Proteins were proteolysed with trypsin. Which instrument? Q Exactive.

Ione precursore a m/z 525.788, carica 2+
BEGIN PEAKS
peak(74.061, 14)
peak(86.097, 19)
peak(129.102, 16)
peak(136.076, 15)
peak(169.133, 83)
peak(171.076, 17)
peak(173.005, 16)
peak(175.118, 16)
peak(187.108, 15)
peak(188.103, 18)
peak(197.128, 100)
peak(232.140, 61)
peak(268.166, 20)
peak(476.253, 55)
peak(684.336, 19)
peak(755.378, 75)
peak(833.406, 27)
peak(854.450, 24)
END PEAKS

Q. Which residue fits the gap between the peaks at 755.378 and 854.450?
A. gap=99.072; residue=valine (V); residue mass=99.068

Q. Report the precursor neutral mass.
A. In daltons, 1049.561, from (m/z − 1.00728) × 2.

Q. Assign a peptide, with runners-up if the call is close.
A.
1. VPVAVTHDGR (secure)

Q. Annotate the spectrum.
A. 175.118 y1; 232.140 y2; 684.336 y6; 755.378 y7; 854.450 y8; 476.253 y9++; 197.128 b2; 169.133 a2; 268.166 internal-PVA; 74.061 immonium T

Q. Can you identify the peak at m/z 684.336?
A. For m/z 684.336, the assignment is y6: the last 6 residues (VTHDGR), charge 1+.

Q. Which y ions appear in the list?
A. y1, y2, y6, y7, y8 and y9.

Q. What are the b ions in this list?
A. b2.